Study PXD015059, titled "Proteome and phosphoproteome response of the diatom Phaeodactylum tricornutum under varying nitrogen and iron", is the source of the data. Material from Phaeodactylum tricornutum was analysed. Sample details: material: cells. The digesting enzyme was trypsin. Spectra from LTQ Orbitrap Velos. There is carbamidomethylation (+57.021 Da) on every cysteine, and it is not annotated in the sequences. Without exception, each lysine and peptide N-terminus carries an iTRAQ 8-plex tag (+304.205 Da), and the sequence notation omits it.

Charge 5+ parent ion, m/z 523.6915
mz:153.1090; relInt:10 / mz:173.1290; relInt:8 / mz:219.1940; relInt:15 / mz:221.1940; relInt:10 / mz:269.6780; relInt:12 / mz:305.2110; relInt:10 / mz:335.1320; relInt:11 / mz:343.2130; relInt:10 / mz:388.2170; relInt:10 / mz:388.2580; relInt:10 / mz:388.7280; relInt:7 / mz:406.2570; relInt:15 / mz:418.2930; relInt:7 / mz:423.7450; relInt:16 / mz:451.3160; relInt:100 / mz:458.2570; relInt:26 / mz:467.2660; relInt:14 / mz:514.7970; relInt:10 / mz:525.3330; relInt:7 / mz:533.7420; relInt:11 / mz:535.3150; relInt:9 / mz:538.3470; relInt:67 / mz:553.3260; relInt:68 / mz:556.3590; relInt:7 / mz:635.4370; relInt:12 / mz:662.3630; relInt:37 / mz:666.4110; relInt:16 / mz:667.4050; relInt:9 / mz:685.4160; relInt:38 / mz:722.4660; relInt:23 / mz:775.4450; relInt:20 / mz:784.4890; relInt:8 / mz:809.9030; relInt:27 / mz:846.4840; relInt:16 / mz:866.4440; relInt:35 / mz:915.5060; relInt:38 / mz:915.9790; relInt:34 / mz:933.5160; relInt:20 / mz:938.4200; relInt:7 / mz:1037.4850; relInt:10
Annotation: y1 +K at 451.3160, y2 +S at 538.3470, y2^2 at 269.6780, y3 +F at 685.4160, y3^2 at 343.2130, y4 +V at 784.4890, b1 +T at 406.2570, b2 +F at 553.3260, b3 +I at 666.4110, b11^2 at 809.9030, b12^2 +I at 866.4440, b13^2 +V at 915.9790, y3-H2O at 667.4050, b2-H2O at 535.3150, a2 at 525.3330, tag ion at 305.2110
Potential peptides:
1. TFIQDEIQSHDIVVFSK: 0.99
Formula: C105[13C]14H188N28[15N]2O35
Calculated mass: 2613.4264 Da
Bonds covered: 9 of 16
Organism: Phaeodactylum tricornutum
Precursor neutral mass: 2613.421 Da
Order taken from the database: Q4-D11